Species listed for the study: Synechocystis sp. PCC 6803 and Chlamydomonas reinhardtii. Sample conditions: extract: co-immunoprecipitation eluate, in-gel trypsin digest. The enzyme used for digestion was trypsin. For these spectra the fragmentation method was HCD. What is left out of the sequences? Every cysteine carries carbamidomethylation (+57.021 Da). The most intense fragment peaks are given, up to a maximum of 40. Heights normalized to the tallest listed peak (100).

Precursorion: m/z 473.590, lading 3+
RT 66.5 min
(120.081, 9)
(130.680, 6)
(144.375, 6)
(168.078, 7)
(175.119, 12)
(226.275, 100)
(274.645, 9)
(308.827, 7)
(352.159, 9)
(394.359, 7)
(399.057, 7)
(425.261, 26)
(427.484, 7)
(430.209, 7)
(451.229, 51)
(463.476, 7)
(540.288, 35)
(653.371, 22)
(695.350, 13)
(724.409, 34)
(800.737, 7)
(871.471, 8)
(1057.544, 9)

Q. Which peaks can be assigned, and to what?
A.
| m/z | ion |
|---|---|
| 175.119 | y1 |
| 425.261 | y3 |
| 540.288 | y4 |
| 653.371 | y5 |
| 724.409 | y6 |
| 871.471 | y7 |
| 352.159 | b3 |
| 451.229 | b4 |
| 274.645 | b5++ |
| 695.350 | b6 |
| 120.081 | imm(F) |

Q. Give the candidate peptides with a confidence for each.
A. HVDVPFAIDHLR
Conf.: 99%

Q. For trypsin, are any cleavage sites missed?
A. Count: 0.

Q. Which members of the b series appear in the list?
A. b3, b4, b5 and b6.